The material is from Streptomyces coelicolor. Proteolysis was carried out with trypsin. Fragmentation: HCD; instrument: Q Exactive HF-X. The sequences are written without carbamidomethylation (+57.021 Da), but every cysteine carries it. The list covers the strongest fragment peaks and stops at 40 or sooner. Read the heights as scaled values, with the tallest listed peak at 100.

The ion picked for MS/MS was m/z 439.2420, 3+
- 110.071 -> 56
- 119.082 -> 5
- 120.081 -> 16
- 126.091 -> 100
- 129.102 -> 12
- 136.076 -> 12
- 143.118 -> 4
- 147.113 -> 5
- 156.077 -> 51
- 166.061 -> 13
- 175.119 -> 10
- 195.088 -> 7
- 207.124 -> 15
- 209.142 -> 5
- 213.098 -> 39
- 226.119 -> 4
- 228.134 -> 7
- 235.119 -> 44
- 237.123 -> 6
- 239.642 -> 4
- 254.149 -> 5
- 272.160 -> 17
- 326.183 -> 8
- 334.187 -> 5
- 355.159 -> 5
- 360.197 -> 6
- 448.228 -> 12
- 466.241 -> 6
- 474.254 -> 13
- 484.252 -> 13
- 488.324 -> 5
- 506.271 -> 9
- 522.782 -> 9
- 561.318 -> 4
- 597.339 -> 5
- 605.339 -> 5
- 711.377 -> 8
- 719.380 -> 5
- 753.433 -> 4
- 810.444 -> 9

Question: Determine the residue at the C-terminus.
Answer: Histidine, symbol H.

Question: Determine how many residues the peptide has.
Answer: The peptide has 12 residues.

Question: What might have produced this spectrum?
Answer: TK(+42.01)PHVNIGTIGH
How sure: confident

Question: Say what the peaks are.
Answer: 126.09 Imm-K(ac)-17, 110.07 Imm-H, 156.08 y(1), 235.12 internal PH, 213.10 y(2), 272.16 b(2), 207.12 internal PH-28, 474.25 y(9)^2, 484.25 y(5), 448.23 internal PHVN, 522.78 y(10)^2, 506.27 b(4), 810.44 y(8), 326.18 y(3), 711.38 y(7), 228.13 internal NI, 195.09 y(2)-18, 466.24 y(5)-18, 360.20 b(6)^2, 719.38 b(6), 334.19 internal PHV, 605.34 b(5), 254.15 b(2)-18, 597.34 y(6), 143.12 Imm-K(ac)

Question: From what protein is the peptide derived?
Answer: Elongation factor Tu-1 (tuf1, P40174), residues 9 to 20.